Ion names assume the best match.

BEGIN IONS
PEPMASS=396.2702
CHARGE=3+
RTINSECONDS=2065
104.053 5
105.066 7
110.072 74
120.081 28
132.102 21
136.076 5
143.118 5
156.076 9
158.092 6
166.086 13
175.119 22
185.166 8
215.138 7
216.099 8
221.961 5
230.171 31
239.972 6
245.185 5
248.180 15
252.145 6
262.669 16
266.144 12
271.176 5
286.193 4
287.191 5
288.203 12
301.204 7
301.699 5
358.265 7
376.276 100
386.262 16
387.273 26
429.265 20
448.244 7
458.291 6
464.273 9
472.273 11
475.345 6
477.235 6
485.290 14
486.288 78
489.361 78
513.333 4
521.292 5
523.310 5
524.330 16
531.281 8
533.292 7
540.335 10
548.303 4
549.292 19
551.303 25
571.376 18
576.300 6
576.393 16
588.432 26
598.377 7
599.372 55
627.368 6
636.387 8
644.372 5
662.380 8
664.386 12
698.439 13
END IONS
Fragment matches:
m/z 376.28: y(1) +K(+229.16)
m/z 489.36: y(2) +L
m/z 245.19: y(2)++
m/z 588.43: y(3) +V
m/z 301.20: b(1) +(+229.16)-A
m/z 429.27: b(2) +Q
m/z 486.29: b(3) +G
m/z 599.37: b(4) +I
m/z 698.44: b(5) +V
m/z 358.27: y(1)-H2O
m/z 458.29: a(3)
m/z 571.38: a(4)
m/z 230.17: whole tag
Peptide candidates:
* (+229.16)-AQGIVLK(+229.16)	99%
Formula: C49[13C]8H101N11[15N]2O13
Calculated mass: 1185.7851 Da
Matched intensity: 44%
Cleavages seen: 6 of 6
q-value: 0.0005
Protein: Actin-related protein 2/3 complex subunit 5-like protein (Arpc5l, A1L108)
Location: 77-83
Taxon: Rattus norvegicus

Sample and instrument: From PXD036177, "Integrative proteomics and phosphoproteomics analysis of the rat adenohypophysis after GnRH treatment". The sample derives from Rattus norvegicus. Sample conditions: material: adenohypophysis; multiplexed conditions: negative control and GnRH (gonadorelin) treated. Digestion was done with trypsin. Acquisition details: instrument Q Exactive HF, fragmentation HCD.